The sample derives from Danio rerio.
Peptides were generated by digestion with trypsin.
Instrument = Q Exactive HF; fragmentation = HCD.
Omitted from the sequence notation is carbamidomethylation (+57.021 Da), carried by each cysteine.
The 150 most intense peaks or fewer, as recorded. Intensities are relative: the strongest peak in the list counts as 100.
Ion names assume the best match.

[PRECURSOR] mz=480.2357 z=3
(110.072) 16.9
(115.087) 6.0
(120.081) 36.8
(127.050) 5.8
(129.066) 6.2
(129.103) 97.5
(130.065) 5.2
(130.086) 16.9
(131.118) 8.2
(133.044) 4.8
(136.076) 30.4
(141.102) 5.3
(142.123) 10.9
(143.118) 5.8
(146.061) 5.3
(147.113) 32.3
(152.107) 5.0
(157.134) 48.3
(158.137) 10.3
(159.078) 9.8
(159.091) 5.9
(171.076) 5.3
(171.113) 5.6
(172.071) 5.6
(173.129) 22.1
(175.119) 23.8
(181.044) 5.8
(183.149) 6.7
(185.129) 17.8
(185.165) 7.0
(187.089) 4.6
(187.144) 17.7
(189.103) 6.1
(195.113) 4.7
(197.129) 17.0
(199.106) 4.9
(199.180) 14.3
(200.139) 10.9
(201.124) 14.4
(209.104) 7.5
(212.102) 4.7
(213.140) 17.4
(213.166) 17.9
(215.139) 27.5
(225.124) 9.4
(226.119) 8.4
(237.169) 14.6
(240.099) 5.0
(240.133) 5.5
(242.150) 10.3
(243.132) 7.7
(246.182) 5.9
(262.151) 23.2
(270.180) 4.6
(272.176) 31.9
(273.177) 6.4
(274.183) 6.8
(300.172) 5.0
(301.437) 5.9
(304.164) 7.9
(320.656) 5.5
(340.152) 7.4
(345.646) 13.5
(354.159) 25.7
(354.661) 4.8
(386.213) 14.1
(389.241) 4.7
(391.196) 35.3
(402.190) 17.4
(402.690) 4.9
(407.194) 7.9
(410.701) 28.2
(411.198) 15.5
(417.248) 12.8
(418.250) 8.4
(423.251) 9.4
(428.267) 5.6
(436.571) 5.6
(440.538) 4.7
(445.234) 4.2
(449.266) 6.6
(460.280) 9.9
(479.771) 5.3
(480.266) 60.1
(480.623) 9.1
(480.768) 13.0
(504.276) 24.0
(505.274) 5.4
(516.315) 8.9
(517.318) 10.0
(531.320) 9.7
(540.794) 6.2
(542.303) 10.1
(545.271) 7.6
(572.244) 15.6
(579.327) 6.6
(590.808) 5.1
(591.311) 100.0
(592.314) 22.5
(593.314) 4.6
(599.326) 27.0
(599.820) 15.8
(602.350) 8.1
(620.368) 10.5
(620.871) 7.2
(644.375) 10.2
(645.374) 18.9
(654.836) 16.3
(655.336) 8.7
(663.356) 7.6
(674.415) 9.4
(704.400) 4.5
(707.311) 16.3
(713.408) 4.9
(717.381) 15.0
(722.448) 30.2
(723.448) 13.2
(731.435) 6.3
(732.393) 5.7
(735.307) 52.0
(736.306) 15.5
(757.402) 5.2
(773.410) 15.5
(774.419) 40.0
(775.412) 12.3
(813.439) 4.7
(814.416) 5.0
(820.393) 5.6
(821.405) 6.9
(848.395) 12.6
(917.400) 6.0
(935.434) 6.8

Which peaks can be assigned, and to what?
175.12 -> y1 +R, 262.15 -> y2 +S, 391.20 -> y3 +E, 504.28 -> y4 +I, 591.31 -> y5 +S, 704.40 -> y6 +I, 172.07 -> b2 +GN, 572.24 -> b5 +ERD, 735.31 -> b6 +Y, 848.40 -> b7 +I, 935.43 -> b8 +S, 917.40 -> b8-H2O, 707.31 -> a6, 820.39 -> a7, 136.08 -> Imm-Y, 592.31 -> y5 13C, 593.31 -> y5 13C2, 736.31 -> b6 13C

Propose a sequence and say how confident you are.
GNERDYISIESR
Match probability: 99%